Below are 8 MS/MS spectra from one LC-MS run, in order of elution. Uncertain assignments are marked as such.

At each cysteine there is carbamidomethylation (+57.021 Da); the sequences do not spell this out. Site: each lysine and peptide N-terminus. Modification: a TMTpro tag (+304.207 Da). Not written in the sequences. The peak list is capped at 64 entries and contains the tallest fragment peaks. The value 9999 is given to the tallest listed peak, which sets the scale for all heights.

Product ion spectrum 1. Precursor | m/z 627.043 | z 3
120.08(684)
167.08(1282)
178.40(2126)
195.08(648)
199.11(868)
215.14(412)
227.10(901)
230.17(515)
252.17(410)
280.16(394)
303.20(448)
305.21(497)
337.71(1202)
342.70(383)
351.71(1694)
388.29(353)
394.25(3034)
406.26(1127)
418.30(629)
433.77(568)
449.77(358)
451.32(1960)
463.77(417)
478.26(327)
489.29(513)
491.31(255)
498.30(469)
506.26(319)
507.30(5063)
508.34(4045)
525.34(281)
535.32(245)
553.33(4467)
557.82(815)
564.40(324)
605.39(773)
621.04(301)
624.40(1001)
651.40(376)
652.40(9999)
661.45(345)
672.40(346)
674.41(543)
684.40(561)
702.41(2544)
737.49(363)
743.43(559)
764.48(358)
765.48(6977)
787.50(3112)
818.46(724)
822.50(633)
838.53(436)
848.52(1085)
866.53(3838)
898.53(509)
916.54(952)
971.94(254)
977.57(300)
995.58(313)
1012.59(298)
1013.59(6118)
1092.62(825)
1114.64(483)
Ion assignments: 120.08 -> Imm-F, 167.08 -> int(S[Dehydrated]P), 199.11 -> int(TP), 215.14 -> int(LT), 227.10 -> int(PE), 280.16 -> int(LS[Dehydrated]P), 303.20 -> y_3^2, 305.21 -> intact tag, 337.71 -> y_4^2, 394.25 -> y_5^2, 406.26 -> b_1, 449.77 -> y_6-H2O^2, 451.32 -> y_1, 491.31 -> y_2-NH3, 498.30 -> y_7-H2O^2, 506.26 -> int(PELS[Dehydrated]P), 507.30 -> y_7^2, 508.34 -> y_2, 525.34 -> a_2, 535.32 -> b_2-H2O, 553.33 -> b_2, 557.82 -> y_8^2, 605.39 -> y_3, 621.04 -> p-H2O^3, 624.40 -> a_3, 652.40 -> b_3, 674.41 -> y_4, 737.49 -> a_4, 765.48 -> b_4, 787.50 -> y_5, 838.53 -> a_5, 848.52 -> b_5-H2O, 866.53 -> b_5, 898.53 -> y_6-H2O, 916.54 -> y_6, 995.58 -> y_7-H2O, 1013.59 -> y_7, 1092.62 -> b_7, 1114.64 -> y_8
Sequences that fit: {"TFVLTPELS[Dehydrated]PGK": "90%"}
Molecular formula: C76[13C]14H145N15[15N]4O23
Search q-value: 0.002
Protein's organism: Homo sapiens
Measured neutral mass: 1878.107 Da

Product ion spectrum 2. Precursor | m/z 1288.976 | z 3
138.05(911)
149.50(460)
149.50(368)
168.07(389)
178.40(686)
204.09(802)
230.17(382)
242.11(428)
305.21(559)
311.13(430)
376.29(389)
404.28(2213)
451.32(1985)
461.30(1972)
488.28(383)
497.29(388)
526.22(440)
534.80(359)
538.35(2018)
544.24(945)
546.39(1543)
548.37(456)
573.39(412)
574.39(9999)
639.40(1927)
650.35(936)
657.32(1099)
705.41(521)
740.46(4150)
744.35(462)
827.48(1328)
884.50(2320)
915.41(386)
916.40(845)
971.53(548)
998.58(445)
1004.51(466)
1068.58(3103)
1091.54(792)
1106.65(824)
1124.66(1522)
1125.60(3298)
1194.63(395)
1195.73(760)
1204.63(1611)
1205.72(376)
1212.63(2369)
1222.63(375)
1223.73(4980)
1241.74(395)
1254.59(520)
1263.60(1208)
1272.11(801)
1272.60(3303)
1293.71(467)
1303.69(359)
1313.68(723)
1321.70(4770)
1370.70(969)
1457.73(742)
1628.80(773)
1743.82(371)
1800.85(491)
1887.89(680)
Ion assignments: 242.11 -> int(PGS), 305.21 -> intact tag, 376.29 -> a_1, 404.28 -> b_1, 451.32 -> y_1, 461.30 -> b_2, 534.80 -> y_8^2, 538.35 -> y_2, 544.24 -> int(PGSSSQ), 546.39 -> a_3, 574.39 -> b_3, 639.40 -> y_3, 827.48 -> y_5, 884.50 -> y_6, 971.53 -> y_7, 1004.51 -> b_7-H2O, 1068.58 -> y_8, 1091.54 -> b_8-H2O, 1124.66 -> b_9-H3PO4, 1125.60 -> y_9, 1194.63 -> y_10-H2O, 1204.63 -> b_9-H2O, 1212.63 -> y_10, 1222.63 -> b_9, 1223.73 -> b_10-H3PO4, 1263.60 -> y_25-NH3^2, 1272.11 -> y_25^2, 1272.60 -> y_25^2 M+1, 1293.71 -> a_10, 1303.69 -> b_10-H2O, 1313.68 -> y_11, 1321.70 -> b_10, 1370.70 -> y_12, 1457.73 -> y_13, 1628.80 -> y_15
Sequences that fit: {"VGLPS[Phospho]PSSLVPGSSSQLSGNGNSGTSGPSGSTTSK with an M+1 precursor": "75%", "VGLPSPS[Phospho]SLVPGSSSQLSGN[Deamidated]GNSGTSGPSGSTTSK": "25%"}
Protein's organism: Homo sapiens
Measured neutral mass: 3863.906 Da (M+1 peak)

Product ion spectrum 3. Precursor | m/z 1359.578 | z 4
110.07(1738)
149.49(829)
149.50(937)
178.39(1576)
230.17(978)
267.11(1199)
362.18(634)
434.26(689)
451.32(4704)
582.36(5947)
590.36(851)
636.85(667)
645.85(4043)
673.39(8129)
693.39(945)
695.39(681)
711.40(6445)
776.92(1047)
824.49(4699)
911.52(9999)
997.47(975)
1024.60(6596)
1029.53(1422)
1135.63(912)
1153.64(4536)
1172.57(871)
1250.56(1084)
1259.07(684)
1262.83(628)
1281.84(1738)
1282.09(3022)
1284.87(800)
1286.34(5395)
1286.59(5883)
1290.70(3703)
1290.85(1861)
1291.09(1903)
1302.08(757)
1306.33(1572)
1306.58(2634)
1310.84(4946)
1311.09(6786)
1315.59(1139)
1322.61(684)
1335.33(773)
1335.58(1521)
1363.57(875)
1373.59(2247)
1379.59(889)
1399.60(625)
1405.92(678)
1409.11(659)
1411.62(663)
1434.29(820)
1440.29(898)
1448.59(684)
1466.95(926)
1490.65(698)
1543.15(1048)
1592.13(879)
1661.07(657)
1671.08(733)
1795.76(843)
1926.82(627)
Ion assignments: 110.07 -> Imm-H, 267.11 -> int(HE), 434.26 -> b_1, 451.32 -> y_1, 582.36 -> y_2, 590.36 -> b_2, 636.85 -> y_8-H2O^2, 645.85 -> y_8^2, 673.39 -> b_3-H3PO4, 693.39 -> y_3-H2O, 695.39 -> y_9^2, 711.40 -> y_3, 776.92 -> y_10^2, 824.49 -> y_4, 911.52 -> y_5, 997.47 -> b_5, 1024.60 -> y_6, 1029.53 -> y_14^2, 1135.63 -> y_7-H2O, 1153.64 -> y_7, 1172.57 -> y_17^2, 1290.70 -> y_8, 1795.76 -> b_12-H3PO4
Sequences that fit: {"ERT[Phospho]PES[Phospho]EEENVEWETNRDDS[Phospho]DNGDINYDYVHELSLEMK": "50%", "ERT[Phospho]PES[Phospho]EEENVEWET[Phospho]NRDDSDNGDINYDYVHELSLEMK": "20%", "ERT[Phospho]PESEEENVEWET[Phospho]NRDDS[Phospho]DNGDINYDYVHELSLEMK": "10%"}
The doubt is over which residue is modified.
Measured neutral mass: 5434.283 Da

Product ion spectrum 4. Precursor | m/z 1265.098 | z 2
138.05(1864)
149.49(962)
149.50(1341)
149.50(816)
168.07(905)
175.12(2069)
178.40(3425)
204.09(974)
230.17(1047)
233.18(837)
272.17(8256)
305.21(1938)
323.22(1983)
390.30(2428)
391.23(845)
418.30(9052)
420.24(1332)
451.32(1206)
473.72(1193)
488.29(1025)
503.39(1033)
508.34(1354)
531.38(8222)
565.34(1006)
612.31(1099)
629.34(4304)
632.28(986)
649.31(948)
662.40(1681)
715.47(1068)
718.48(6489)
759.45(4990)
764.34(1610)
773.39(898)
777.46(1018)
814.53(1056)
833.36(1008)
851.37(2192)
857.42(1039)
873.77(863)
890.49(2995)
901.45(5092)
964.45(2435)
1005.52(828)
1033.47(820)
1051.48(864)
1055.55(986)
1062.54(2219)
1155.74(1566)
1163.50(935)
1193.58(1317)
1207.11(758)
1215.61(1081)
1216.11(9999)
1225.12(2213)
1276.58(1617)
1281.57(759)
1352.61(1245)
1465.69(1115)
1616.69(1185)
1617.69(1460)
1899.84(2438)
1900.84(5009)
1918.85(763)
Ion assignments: 175.12 -> y_1, 305.21 -> intact tag, 390.30 -> a_1, 418.30 -> b_1, 503.39 -> a_2, 531.38 -> b_2, 612.31 -> y_5-NH3, 629.34 -> y_5, 715.47 -> b_4, 773.39 -> y_7, 814.53 -> b_5, 901.45 -> y_9, 1215.61 -> p-H3PO4^2, 1216.11 -> p-H3PO4^2 M+1, 1616.69 -> y_15-H3PO4, 1617.69 -> y_15-H3PO4 M+1
Sequences that fit: {"LLPSVWS[Phospho]ESEDGAGSPPPYR with an M+1 precursor": "50%", "LLPSVWSES[Phospho]EDGAGSPPPYR with an M+1 precursor": "35%"}
The doubt is over which residue is modified.
Measured neutral mass: 2528.181 Da (M+1 peak)

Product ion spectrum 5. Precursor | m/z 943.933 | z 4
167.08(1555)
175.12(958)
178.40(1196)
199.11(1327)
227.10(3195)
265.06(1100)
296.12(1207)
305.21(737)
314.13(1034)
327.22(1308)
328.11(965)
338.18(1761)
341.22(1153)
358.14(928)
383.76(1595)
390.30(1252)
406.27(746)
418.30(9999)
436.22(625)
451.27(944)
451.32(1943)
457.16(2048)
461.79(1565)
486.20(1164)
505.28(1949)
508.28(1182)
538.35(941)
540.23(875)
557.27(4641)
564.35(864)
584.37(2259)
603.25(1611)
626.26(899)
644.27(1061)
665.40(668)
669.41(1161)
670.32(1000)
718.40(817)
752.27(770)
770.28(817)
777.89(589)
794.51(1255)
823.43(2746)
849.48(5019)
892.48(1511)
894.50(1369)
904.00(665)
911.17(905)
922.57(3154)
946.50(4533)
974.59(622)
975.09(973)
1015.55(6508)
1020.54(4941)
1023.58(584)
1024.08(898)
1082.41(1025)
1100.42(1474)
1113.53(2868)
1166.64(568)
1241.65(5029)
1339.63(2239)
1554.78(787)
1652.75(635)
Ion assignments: 175.12 -> y_1, 199.11 -> int(TP), 227.10 -> int(PE), 265.06 -> int(PS[Phospho]), 296.12 -> int(TPD-H2O), 305.21 -> intact tag, 314.13 -> int(TPD), 328.11 -> int(PDD), 338.18 -> y_2, 358.14 -> int(PEM), 390.30 -> a_1, 418.30 -> b_1, 451.27 -> y_3, 457.16 -> int(PDDE), 486.20 -> int(QPEM), 508.28 -> y_9-H3PO4^2, 540.23 -> int(PSEPE), 557.27 -> y_9^2, 564.35 -> y_4, 584.37 -> b_3-H3PO4, 603.25 -> int(PS[Phospho]PLQ), 644.27 -> int(PEMQGT), 665.40 -> y_5, 670.32 -> y_11^2, 777.89 -> y_14-H3PO4^2, 794.51 -> b_5-H3PO4, 849.48 -> y_7, 892.48 -> b_5, 922.57 -> b_6-H3PO4, 1015.55 -> y_9-H3PO4, 1020.54 -> b_6, 1113.53 -> y_9, 1241.65 -> y_11-H3PO4, 1339.63 -> y_11, 1554.78 -> y_14-H3PO4, 1652.75 -> y_14
Sequences that fit: {"IPS[Phospho]PLQPEMQGTPDDEPSEPEPS[Phospho]PSTLIYR with an M+1 precursor": "90%"}
Molecular formula: C152[13C]7H250N36[15N]2O61P2S
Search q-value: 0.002
Protein's organism: Homo sapiens
Measured neutral mass: 3771.703 Da (M+1 peak)

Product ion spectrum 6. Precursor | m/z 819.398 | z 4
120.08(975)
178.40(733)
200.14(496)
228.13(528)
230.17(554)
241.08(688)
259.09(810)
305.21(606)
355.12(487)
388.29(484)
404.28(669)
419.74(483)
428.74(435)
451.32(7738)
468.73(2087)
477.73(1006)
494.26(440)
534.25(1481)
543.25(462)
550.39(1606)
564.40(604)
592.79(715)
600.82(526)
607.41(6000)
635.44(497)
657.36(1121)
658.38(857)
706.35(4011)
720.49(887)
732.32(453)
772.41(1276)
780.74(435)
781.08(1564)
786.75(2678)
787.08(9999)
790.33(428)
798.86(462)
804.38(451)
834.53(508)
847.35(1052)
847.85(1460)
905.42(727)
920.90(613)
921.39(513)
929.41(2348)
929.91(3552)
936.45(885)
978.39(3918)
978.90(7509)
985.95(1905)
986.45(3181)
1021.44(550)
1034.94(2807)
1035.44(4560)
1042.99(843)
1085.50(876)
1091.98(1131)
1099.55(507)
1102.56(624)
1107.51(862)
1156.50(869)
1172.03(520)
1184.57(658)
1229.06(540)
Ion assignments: 120.08 -> Imm-F, 305.21 -> intact tag, 451.32 -> y_1, 550.39 -> y_2, 607.41 -> y_3, 720.49 -> y_4, 732.32 -> b_9^2, 834.53 -> y_5, 847.35 -> b_11^2, 847.85 -> b_11^2 M+1, 929.41 -> b_13-H3PO4^2, 929.91 -> b_13-H3PO4^2 M+1, 978.39 -> b_13^2, 978.90 -> b_13^2 M+1, 985.95 -> b_14-H3PO4^2, 986.45 -> b_14-H3PO4^2 M+1, 1034.94 -> b_14^2, 1035.44 -> b_14^2 M+1
Sequences that fit: {"TS[Phospho]FDDRLEDDDFDLIEENLGVK with an M+1 precursor": "55%", "T[Phospho]SFDDRLEDDDFDLIEENLGVK with an M+1 precursor": "30%"}
The doubt is over which residue is modified.
Protein's organism: Homo sapiens
Measured neutral mass: 3273.563 Da (M+1 peak)

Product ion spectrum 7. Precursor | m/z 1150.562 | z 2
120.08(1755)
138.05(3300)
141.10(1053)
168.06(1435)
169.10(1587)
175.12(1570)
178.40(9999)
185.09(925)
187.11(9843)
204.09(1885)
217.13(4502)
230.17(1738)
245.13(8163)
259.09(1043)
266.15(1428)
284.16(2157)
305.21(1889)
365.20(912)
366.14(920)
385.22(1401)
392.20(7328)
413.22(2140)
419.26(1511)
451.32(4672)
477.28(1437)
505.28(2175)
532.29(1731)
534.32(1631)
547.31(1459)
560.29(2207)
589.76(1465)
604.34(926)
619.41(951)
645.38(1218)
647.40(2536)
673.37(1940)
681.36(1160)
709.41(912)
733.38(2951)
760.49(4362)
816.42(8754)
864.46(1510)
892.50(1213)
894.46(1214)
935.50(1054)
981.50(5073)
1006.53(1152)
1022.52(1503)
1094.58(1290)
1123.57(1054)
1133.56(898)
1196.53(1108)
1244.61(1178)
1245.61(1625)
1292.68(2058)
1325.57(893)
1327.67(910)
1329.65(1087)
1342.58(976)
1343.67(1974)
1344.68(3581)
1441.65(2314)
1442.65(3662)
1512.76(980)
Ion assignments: 120.08 -> Imm-F, 169.10 -> y_2-H2O, 187.11 -> y_2, 266.15 -> int(PAP), 305.21 -> intact tag, 392.20 -> int(PFF), 413.22 -> int(PAPF), 419.26 -> b_1, 505.28 -> int(PFFL), 547.31 -> b_2, 560.29 -> int(PAPFF), 604.34 -> b_3, 673.37 -> int(PAPFFL), 733.38 -> b_4, 816.42 -> b_5-H3PO4, 1244.61 -> b_9-H3PO4, 1245.61 -> b_9-H3PO4 M+1, 1325.57 -> b_9-NH3, 1342.58 -> b_9, 1343.67 -> b_10-H3PO4, 1441.65 -> b_10, 1442.65 -> b_10 M+1
Sequences that fit: {"NQGET[Phospho]PTTEVPAPFFLPA": "85%"}
Molecular formula: C96[13C]7H156N21[15N]2O34P
Protein's organism: Homo sapiens
Measured neutral mass: 2299.109 Da
Cleavage: one end was not made by the enzyme

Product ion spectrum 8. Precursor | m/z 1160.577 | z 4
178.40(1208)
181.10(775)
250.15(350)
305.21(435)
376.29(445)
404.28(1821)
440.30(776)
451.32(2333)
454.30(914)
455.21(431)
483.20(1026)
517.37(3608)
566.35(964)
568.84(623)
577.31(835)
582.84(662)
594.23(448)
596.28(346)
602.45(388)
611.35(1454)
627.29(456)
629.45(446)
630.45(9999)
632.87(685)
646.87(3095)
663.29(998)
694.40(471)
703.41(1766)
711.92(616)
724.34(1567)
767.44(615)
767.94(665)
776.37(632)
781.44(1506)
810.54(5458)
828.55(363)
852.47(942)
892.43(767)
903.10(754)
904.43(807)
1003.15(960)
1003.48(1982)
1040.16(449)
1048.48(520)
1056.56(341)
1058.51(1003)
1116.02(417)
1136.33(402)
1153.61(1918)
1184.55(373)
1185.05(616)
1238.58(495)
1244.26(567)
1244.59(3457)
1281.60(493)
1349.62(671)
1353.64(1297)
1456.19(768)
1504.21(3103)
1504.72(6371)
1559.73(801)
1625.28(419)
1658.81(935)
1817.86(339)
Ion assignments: 305.21 -> intact tag, 376.29 -> a_1, 404.28 -> b_1, 451.32 -> y_1, 483.20 -> int(PPCGA), 517.37 -> b_2, 566.35 -> y_2, 577.31 -> y_8^2, 596.28 -> int(PPCGAL), 602.45 -> a_3, 627.29 -> int(PCGALQ), 630.45 -> b_3, 694.40 -> y_3, 781.44 -> y_4, 810.54 -> b_5-H3PO4, 852.47 -> y_5, 1003.15 -> y_24^3, 1003.48 -> y_24^3 M+1, 1056.56 -> y_7, 1058.51 -> y_16^2, 1116.02 -> y_17^2, 1153.61 -> y_8, 1184.55 -> y_18^2, 1185.05 -> y_18^2 M+1, 1244.26 -> y_31^3, 1244.59 -> y_31^3 M+1, 1353.64 -> y_21^2, 1504.21 -> y_24^2, 1504.72 -> y_24^2 M+1, 1559.73 -> y_25-NH3^2, 1658.81 -> y_12
Sequences that fit: {"VLLPT[Phospho]PPCGALQPGFPLQHDGERDPFTCPGFASQDK with an M+1 precursor": "90%"}
Molecular formula: C192[13C]14H316N49[15N]4O62PS2
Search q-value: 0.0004
Protein's organism: Homo sapiens
Measured neutral mass: 4638.279 Da (M+1 peak)

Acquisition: The specimen is from Homo sapiens. Recorded for this sample: extract: phosphopeptide enrichment (Fe-NTA). Protein digestion was performed with trypsin. Instrument used: Orbitrap Fusion Lumos. Fragmentation used: HCD.